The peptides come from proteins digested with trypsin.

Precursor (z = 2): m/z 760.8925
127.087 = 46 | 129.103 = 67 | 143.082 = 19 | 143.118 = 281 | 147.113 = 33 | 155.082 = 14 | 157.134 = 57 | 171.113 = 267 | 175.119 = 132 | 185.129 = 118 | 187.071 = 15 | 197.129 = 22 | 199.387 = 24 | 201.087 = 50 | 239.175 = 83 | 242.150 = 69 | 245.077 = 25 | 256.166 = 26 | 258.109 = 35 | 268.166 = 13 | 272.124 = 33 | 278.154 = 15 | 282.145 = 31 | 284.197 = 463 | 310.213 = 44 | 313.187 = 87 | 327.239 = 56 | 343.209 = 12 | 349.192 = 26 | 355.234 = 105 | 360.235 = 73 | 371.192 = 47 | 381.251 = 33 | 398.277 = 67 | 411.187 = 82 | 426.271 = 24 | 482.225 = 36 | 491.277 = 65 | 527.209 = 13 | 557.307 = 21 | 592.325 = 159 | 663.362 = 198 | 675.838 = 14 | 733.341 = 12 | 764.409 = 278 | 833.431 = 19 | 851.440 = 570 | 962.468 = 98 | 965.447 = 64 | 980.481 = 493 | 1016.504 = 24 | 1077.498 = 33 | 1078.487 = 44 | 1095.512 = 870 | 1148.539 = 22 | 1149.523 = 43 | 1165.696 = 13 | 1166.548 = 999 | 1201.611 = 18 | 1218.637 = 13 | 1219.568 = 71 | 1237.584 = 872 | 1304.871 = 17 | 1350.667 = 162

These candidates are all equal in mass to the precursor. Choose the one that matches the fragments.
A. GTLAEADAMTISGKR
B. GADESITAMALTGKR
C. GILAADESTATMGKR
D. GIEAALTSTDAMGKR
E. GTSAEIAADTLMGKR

Pick C, GILAADESTATMGKR. Count of matched b and y ions: 2 for A, 2 for B, 17 for C, 7 for D and 3 for E.

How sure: 0.99
Fragment matches: y11 = 1166.548, y12 = 1237.584, y10 = 1095.512, y8 = 851.440, y9 = 980.481, b3 = 284.197, a2 = 143.118, y7 = 764.409, b2 = 171.113, y6 = 663.362, y13 = 1350.667, y5 = 592.325, y1 = 175.119, internal-LA = 185.129, b4 = 355.234, y9-H2O = 962.468, y3 = 360.235, y12-H2O = 1219.568, a5 = 398.277, y4 = 491.277, internal-LA-CO = 157.134, a4 = 327.239, internal-LAAD = 371.192, y10-NH3 = 1078.487, y11-NH3 = 1149.523, internal-AAD = 258.109, y10-H2O = 1077.498, internal-LAA = 256.166, internal-DE = 245.077, b5 = 426.271, y11-H2O = 1148.539, internal-AA = 143.082, y8-H2O = 833.431, internal-AD = 187.071, y13 2+ = 675.838, y3-NH3 = 343.209